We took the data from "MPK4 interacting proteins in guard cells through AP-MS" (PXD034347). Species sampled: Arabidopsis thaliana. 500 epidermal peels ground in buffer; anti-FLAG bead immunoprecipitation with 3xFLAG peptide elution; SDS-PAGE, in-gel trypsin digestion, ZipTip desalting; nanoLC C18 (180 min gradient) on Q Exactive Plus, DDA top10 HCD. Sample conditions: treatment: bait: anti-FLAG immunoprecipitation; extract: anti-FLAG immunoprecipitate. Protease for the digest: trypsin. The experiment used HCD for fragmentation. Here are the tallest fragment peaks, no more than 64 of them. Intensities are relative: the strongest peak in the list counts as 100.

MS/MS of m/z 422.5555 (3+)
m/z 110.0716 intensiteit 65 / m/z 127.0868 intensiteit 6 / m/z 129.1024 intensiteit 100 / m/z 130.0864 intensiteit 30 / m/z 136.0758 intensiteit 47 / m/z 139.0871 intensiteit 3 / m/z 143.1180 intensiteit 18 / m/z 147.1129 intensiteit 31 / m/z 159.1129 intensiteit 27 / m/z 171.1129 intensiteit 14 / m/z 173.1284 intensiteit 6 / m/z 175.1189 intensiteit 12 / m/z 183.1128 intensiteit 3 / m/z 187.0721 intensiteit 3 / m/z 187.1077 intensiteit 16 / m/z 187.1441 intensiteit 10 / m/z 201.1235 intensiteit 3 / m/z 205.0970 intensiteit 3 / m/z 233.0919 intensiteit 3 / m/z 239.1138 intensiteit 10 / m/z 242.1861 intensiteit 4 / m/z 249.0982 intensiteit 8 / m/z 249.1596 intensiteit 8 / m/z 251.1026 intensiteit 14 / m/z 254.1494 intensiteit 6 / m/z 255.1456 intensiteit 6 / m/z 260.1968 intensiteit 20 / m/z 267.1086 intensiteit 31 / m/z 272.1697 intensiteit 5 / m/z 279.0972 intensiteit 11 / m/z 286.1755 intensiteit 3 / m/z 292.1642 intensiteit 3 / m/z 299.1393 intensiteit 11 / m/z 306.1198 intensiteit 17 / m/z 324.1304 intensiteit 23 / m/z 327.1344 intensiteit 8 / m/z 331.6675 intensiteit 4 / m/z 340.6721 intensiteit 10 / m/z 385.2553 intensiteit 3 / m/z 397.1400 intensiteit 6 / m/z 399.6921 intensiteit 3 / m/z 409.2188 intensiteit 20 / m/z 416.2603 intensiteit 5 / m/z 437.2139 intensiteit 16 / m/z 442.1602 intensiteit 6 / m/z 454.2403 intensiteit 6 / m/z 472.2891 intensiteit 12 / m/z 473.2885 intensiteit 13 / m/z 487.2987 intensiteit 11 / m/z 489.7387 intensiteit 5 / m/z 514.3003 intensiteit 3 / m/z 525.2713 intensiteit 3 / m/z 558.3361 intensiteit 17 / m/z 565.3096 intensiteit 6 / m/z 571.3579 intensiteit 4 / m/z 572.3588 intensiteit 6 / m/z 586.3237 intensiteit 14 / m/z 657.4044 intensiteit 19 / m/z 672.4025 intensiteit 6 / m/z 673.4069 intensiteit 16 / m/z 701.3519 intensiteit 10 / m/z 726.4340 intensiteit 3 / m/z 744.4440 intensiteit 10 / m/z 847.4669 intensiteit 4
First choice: HEGLKN[Deamidated]YYLK
Confidence in the match: secure
Modified residues: deamidation on N6
Molecular formula: C59H88N14O17
Monoisotopic mass: 1264.6452 Da
Explained intensity: 67%
Bonds covered: 7 of 9
Measured neutral mass: 1264.645 Da
Annotated peaks: imm. H 110.0716, y1-H2O 129.1024, y1-NH3 130.0864, imm. Y 136.0758, internal GL-CO 143.1180, y1 147.1129, internal GL 171.1129, internal EG 187.0721, a2 239.1138, y2-H2O 242.1861, b2-H2O 249.0982, internal N[Deamidated]Y-CO 251.1026, y2 260.1968, b2 267.1086, internal N[Deamidated]Y 279.0972, internal YY-CO 299.1393, b3-H2O 306.1198, b3 324.1304, internal YY 327.1344, b6-H2O^2 331.6675, b6^2 340.6721, a4 409.2188, b4 437.2139, internal N[Deamidated]YY 442.1602, b5 565.3096, y4 586.3237, y5 701.3519